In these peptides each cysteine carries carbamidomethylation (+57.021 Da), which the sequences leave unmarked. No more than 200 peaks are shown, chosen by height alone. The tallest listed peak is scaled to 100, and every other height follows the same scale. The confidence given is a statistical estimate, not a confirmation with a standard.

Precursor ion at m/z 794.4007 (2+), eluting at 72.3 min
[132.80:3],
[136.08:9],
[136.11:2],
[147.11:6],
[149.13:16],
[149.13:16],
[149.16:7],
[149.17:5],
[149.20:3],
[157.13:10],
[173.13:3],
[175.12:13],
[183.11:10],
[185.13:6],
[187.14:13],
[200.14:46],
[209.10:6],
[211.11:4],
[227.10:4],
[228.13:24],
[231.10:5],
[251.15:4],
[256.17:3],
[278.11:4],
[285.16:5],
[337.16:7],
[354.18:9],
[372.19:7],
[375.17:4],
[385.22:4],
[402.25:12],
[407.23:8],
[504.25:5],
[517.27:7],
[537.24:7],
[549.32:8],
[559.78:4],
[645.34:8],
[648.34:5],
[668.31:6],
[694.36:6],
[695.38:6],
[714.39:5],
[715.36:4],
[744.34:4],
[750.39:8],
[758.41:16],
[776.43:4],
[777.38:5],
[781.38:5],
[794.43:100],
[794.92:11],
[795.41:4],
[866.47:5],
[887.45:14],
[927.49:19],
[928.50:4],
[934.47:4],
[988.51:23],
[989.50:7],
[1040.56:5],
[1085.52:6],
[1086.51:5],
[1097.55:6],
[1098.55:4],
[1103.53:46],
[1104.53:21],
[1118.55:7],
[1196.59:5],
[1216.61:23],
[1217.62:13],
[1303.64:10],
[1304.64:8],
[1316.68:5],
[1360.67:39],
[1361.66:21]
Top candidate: NLGSIN(+0.98)TELQDVQR, very high
Modified residues: deamidation on N6
Precursor mass error: -2.0 ppm
Explained intensity: 49%
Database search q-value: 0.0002
Protein match: Vesicle-trafficking protein SEC22b (SEC22B, O75396)
Protein positions: 134-147
Taxon: Homo sapiens
Residues the ladder does not order: N1-L2, V12-Q13
Identified fragments:
y1	175.12
a2	200.14
b2-NH3	211.11
b2	228.13
internal-TE	231.10
b3	285.16
b4-H2O	354.18
b4	372.19
y3-NH3	385.22
y3	402.25
y4	517.27
y5	645.34
y6	758.41
y7	887.45
y8	988.51
y8+i	989.50
y9-H2O	1085.52
y9	1103.53
y9+i	1104.53
y10	1216.61
y10+i	1217.62
y11	1303.64
y11+i	1304.64
y12	1360.67
y12+i	1361.66

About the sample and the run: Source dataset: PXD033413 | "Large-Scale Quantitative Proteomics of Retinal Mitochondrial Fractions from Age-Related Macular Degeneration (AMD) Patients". Organism of origin: Homo sapiens. Sample conditions: material: retinal pigment epithelium, organelle-enriched fraction; clinical group: no AMD (Minnesota Grading System stage 1). Digestion enzyme: trypsin. The experiment used Orbitrap Fusion Lumos as its mass spectrometer.